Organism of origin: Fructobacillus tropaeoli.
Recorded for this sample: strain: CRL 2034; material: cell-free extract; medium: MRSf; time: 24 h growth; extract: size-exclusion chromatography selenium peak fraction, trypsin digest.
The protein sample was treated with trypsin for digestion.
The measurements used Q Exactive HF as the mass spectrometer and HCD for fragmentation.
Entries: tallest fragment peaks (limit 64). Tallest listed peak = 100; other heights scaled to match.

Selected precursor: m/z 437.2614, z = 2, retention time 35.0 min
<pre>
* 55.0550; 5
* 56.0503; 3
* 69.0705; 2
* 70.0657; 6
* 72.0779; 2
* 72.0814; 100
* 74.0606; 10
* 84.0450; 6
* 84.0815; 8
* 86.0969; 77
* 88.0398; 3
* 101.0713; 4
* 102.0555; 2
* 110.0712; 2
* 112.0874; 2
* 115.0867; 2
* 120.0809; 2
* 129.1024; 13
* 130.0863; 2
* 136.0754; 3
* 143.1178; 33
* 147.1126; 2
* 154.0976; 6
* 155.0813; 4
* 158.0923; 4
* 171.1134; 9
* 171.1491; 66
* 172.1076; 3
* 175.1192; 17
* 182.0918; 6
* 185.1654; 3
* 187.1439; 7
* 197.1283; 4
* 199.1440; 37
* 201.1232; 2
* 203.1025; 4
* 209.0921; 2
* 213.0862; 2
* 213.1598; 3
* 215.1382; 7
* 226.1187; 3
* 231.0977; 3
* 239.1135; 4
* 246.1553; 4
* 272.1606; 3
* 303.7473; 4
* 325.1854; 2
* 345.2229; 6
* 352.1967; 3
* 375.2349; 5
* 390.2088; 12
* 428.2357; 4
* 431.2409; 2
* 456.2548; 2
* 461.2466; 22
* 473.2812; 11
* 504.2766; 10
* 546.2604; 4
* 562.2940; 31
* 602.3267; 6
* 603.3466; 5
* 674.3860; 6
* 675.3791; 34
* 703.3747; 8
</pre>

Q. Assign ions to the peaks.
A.
y1 +R: 175.1192
y4 +GGT: 390.2088
y5 +A: 461.2466
y6 +T: 562.2940
y7 +I: 675.3791
b2 +VV: 199.1440
y1-NH3: 158.0923
a2: 171.1491
int(VI-CO): 185.1654
int(IT-CO): 187.1439
int(IT-H2O): 197.1283
int(VI): 213.1598
int(IT): 215.1382
Imm-V: 72.0814
Imm-T: 74.0606
Imm-L/I: 86.0969
Imm-R-NH3: 112.0874

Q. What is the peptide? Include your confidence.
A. VVITAGGTR (99%)

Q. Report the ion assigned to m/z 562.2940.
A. The ion observed at m/z 562.2940 is y6. It represents the last 6 residues (TAGGTR), charge 1+.